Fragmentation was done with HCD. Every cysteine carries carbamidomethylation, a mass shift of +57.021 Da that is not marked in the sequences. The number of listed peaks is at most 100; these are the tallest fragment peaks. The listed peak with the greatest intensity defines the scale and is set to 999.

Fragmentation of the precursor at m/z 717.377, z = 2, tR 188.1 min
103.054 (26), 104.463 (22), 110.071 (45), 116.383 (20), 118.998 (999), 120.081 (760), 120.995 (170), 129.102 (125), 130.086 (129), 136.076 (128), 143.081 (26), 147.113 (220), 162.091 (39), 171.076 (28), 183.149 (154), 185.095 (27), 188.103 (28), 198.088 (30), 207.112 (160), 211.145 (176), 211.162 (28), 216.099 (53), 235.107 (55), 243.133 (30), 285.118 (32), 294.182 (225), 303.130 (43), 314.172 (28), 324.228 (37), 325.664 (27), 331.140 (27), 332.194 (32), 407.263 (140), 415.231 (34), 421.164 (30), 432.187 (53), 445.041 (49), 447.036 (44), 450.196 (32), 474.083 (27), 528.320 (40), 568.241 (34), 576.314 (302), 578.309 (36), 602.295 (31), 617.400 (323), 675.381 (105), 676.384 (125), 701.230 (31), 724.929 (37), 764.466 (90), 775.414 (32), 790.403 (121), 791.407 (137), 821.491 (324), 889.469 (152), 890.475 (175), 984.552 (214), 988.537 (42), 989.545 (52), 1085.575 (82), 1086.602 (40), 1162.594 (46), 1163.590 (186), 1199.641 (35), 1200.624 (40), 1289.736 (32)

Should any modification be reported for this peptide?
Nope.

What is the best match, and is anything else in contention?
FSNTYGFPIIFK (secure)

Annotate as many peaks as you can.
y1 at 147.113, y2 at 294.182, y3 at 407.263, y5 at 617.400, y6 at 764.466, y7 at 821.491, y8 at 984.552, y10 at 1199.641, b2 at 235.107, b4 at 450.196, y1-H2O at 129.102, y1-NH3 at 130.086, b3-H2O at 331.140, b4-H2O at 432.187, a2 at 207.112, internal PI-CO at 183.149, internal NT-CO at 188.103, internal NT-H2O at 198.088, internal PI at 211.145, internal NT at 216.099, internal SNT-H2O at 285.118, internal SNT at 303.130, internal PII at 324.228, internal GFPI at 415.231, immonium F at 120.081, immonium Y at 136.076

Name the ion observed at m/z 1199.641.
The annotation at m/z 1199.641 is y10, which stands for the last 10 residues (NTYGFPIIFK), charge 1+.

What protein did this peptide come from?
Pyruvate carboxylase, mitochondrial (PC, P11498), residues 183 to 194.